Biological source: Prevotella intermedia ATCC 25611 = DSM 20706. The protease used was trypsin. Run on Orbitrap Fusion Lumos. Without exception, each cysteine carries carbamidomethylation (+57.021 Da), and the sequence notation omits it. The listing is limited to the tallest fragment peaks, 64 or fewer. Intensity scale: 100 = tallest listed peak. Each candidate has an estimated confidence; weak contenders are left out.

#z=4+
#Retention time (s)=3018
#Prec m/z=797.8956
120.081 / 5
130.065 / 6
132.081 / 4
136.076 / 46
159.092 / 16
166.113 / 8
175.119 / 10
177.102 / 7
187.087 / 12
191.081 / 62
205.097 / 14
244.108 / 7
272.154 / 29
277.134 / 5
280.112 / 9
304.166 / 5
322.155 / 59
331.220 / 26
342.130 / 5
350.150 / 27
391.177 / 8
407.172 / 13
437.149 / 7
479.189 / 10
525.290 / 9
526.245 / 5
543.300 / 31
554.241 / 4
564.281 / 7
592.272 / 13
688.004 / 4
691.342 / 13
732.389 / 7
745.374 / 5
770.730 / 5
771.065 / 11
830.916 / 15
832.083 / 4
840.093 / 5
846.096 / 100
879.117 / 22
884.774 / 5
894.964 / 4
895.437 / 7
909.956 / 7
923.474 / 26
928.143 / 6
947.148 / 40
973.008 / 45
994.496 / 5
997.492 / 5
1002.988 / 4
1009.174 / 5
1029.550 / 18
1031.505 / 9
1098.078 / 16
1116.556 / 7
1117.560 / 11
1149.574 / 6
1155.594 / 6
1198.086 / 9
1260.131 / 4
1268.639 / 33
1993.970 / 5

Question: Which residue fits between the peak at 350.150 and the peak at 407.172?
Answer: Gap: 57.022 | Match: glycine (G) | Residue mass: 57.021

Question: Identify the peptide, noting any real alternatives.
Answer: YWGFVPEDHIVGKPLFVWWSSDPDRR
P(correct): 99%

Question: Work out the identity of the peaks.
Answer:
immonium F: 120.081
immonium Y: 136.076
immonium W: 159.092
y2^2: 166.113
y1: 175.119
internal GF-CO: 177.102
internal GF: 205.097
internal WG: 244.108
y4^2: 272.154
internal GFV: 304.166
a2: 322.155
y2: 331.220
internal PED: 342.130
b2: 350.150
internal WGF: 391.177
b3: 407.172
internal PEDH: 479.189
y4-H2O: 525.290
a4: 526.245
y4: 543.300
b4: 554.241
internal PEDHI: 592.272
internal PEDHIV: 691.342
y18^3: 732.389
y19^3: 770.730
y19^3 iso1: 771.065
y13^2: 830.916
y21^3: 846.096
y22^3: 879.117
y14^2: 894.964
y15^2: 923.474
y23^3: 928.143
y24^3: 947.148
y16^2: 973.008
y25^3: 1009.174
y17^2: 1029.550
y18^2: 1098.078
y19^2: 1155.594
y21-NH3^2: 1260.131
y21^2: 1268.639

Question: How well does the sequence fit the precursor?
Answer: Expected m/z 797.8990; deviation -4.2 ppm.

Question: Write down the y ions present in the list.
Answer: y1, y2, y4, y13, y14, y15, y16, y17, y18, y19, y21, y22, y23, y24 and y25.

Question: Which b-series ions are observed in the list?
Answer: b2, b3 and b4.